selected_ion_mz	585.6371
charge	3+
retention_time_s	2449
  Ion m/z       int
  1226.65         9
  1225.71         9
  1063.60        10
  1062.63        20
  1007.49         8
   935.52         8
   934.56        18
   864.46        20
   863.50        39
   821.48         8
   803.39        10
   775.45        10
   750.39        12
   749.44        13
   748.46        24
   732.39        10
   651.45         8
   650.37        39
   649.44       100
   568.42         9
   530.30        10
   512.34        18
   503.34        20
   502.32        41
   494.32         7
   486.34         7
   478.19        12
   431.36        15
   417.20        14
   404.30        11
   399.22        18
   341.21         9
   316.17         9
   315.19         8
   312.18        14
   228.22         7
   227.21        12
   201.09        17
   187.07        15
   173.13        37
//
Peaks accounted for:
ion	m/z
a2	173.13
b2	201.09
b3	316.17
b4-H2O	399.22
b4	417.20
y4	431.36
y10-H2O++	494.32
y5	502.32
b5-H2O	512.34
b5	530.30
y6	649.44
y6 M+1	650.37
b7-H2O	732.39
y7	748.46
y7 M+1	749.44
b8-H2O	803.39
b8	821.48
y8	863.50
y8 M+1	864.46
y9	934.56
y9 M+1	935.52
b10	1007.49
y11	1062.63
y11 M+1	1063.60
y12	1225.71
y12 M+1	1226.65
Assignment: SLDTIYGAADVFANAVK (99%)
Formula: C79H123N19O26
Theoretical neutral mass: 1753.8887 Da
Bond coverage: 11 of 16
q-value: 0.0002
Neutral mass: 1753.889 Da
Order taken from the database: S1-L2, G7-A8, N14-K17

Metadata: The sample: organism: enrichment culture (Acetobacterium wieringae and Comamonas sp.); material: cells; medium: H2/bicarbonate minimal medium; treatment: no isoprene; time: 10 days. The protein sample was treated with trypsin for digestion. Mass spectrometer: Orbitrap Fusion Lumos. Fragmentation method: HCD. Expect fragment mass errors of up to 0.5 m/z.